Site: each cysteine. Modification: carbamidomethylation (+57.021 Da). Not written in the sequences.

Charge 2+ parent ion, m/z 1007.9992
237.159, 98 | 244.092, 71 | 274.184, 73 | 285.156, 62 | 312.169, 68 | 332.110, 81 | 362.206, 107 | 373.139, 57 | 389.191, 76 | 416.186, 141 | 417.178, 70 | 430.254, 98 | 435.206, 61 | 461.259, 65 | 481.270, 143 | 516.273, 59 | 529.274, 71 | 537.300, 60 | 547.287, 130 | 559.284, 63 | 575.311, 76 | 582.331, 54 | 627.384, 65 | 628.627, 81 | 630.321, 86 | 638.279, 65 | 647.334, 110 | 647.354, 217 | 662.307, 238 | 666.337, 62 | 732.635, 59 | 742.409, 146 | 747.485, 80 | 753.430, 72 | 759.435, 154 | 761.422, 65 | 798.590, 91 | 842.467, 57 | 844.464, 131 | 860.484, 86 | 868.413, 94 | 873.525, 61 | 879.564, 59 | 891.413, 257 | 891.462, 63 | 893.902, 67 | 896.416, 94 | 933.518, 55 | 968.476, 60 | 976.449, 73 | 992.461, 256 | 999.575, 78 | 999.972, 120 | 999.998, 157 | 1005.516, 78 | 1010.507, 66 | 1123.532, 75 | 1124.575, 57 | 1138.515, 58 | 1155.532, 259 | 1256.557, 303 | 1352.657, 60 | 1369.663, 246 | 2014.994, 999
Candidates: {"IVANTFITYTTQTDGDVR": 0.90}
Theoretical neutral mass: 2014.0007 Da
Bonds covered: 7 of 17
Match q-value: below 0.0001
Protein match: Nuclear transcription factor, X-box binding like 1 (NFXL1, F1MPV5)
Location: 128-145
Taxon: Bos taurus
Residues the ladder does not order: I1-F6, T11-Q12, T13-D16, V17-R18
Interpreted peaks: 274.184 [y2] | 285.156 [int(VAN)] | 362.206 [int(TFI)] | 481.270 [b5-H2O] | 662.307 [y6] | 742.409 [b7-NH3] | 759.435 [b7] | 842.467 [b8-H2O] | 860.484 [b8] | 891.413 [y8] | 992.461 [y9] | 1155.532 [y10] | 1256.557 [y11] | 1369.663 [y12] | 2014.994 [parent]

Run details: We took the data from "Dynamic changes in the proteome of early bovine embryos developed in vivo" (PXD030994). In terms of species, the sample is from Bos taurus. Embryo pools lysed, reduced, alkylated and Trypsin/LysC digested with PreOmics iST kit; one embryo-equivalent (~300 ng) on Aurora C18 nanoLC column, 120 min gradient, timsTOF Pro DDA-PASEF; spectral counting quantification. Conditions of this sample: strain: Holstein (donor dams); material: pooled embryos; setting: developed in vivo; time: 8-12 cell stage. Protease used: trypsin. What were the spectra measured on? timsTOF Pro.